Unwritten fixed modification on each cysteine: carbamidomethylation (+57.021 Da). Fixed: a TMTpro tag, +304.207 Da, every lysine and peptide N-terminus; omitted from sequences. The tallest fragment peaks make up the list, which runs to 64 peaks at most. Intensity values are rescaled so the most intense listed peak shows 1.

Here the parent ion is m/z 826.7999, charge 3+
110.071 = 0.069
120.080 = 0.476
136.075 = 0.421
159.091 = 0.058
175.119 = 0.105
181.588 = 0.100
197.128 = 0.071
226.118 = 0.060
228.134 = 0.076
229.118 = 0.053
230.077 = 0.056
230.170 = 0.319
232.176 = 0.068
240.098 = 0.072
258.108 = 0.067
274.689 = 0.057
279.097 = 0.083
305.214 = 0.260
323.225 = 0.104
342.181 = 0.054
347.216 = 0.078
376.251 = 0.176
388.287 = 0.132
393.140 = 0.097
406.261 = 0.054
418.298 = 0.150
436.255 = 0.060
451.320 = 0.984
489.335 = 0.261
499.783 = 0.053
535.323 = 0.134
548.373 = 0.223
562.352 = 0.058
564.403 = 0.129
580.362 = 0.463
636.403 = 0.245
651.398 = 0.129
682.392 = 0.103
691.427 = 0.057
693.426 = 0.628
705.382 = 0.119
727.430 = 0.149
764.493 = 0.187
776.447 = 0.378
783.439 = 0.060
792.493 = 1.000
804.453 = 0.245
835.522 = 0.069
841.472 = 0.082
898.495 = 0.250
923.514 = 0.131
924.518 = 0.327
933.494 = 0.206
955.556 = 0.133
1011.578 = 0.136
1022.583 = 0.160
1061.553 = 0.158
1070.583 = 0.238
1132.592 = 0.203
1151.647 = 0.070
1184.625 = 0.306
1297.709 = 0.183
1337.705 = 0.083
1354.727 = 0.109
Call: ALFGVYDNIGILGNFEK (prob. 99%)
Modified residues: only the fixed ones; Formula: C104[13C]14H182N22[15N]4O31; Error: -1.5 ppm; Matched intensity: 60%; Bond coverage: 16 of 16; Observed mass: 2477.378 Da
Peak assignments: {"120.080": "F immonium", "136.075": "Y immonium", "228.134": "int(NI)", "230.077": "int(DN)", "279.097": "int(YD)", "305.214": "cleaved tag", "376.251": "b1", "393.140": "int(YDN)", "451.320": "y1", "489.335": "b2", "562.352": "y2-H2O", "580.362": "y2", "636.403": "b3", "693.426": "b4", "727.430": "y3", "764.493": "a5", "792.493": "b5", "841.472": "y4", "898.495": "y5", "955.556": "b6", "1011.578": "y6", "1070.583": "b7", "1184.625": "b8", "1297.709": "b9", "1337.705": "b10-NH3", "1354.727": "b10"}
Probable second peptide in the scan: NATNVEQAFMTMAAEIK [z=3] - y2 564.403, b4 705.382, b5 804.453, y5 835.522, b6 933.494, b7 1061.553, b8 1132.592

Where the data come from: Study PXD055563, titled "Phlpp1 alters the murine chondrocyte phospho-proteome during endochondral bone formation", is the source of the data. Species sampled: Mus musculus. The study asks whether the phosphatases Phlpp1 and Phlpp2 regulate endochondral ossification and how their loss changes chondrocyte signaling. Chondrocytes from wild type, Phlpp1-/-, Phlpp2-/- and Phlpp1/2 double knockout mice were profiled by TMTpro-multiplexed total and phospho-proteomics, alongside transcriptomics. Sample conditions: material: chondrocytes; extract: total protein (unenriched); fraction: 07. The sample was digested using trypsin. Instrument for these spectra: Orbitrap Fusion Lumos.